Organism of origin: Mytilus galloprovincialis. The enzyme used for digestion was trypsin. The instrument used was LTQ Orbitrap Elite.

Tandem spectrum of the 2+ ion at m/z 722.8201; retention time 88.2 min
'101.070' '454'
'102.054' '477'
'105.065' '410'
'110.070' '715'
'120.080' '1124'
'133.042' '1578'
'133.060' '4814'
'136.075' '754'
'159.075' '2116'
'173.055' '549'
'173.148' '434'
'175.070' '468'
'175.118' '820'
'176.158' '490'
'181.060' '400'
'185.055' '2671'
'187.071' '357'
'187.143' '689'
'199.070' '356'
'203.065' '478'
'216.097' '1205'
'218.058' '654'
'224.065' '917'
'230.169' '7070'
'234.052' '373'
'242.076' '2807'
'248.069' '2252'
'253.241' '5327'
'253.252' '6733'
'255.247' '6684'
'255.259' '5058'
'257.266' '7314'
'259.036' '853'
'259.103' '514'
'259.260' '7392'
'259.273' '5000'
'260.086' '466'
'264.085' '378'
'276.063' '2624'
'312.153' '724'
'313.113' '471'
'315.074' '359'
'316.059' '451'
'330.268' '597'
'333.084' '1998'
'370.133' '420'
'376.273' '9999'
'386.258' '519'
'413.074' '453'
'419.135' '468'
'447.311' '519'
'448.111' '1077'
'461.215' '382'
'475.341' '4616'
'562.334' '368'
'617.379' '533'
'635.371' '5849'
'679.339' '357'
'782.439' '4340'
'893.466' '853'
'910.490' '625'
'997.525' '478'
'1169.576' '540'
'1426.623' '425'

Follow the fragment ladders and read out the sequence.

Taking the precursor at m/z 722.8201 with its charge of 2+, we get a neutral mass of 1443.626 Da.

Take water plus a proton (19.018) as the start and read the y series from the C-terminus:
y1 376.273: +357.255 = K(+229.16)
y2 475.341: +99.068 = V
y3 635.371: +160.030 = C(+57.02)
y4 782.439: +147.068 = F
y5 910.490: +128.051 = Q
y6 997.525: +87.035 = S
y8 1169.576: +172.051 = a gap that could be D + G
Remainder from the last y ion to MH+: 275.06 = a gap that could be C(+57.02) + D

b ladder (N-terminus first), start = proton (1.007):
b2 276.063: +275.056 = a gap that could be C(+57.02) + D
b3 333.084: +57.021 = G
b4 448.111: +115.027 = D

Reading, N- to C-terminus: <gap 275.056>GDSQFC[+57.0215]VK[+229.1629] (unresolved stretches are given as masses).

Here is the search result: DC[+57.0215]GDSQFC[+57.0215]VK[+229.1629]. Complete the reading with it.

Gap 275.056 -> DC[+57.0215] (275.058)
Total: 1443.633 Da calculated, 1443.626 Da from the precursor.

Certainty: near certain, 99%
Identified fragments:
y(1) 376.273
cleaved tag 230.169
y(3) 635.371
y(2) 475.341
y(4) 782.439
int(GDS-H2O) 242.076
b(2) 276.063
a(2) 248.069
b(3) 333.084
imm. C(cam) 133.042
imm. F 120.080
b(4) 448.111
y(5)-NH3 893.466
y(5) 910.490
y(8) 1169.576
y(6) 997.525
int(GDS) 260.086
imm. Q 101.070
b(3)-H2O 315.074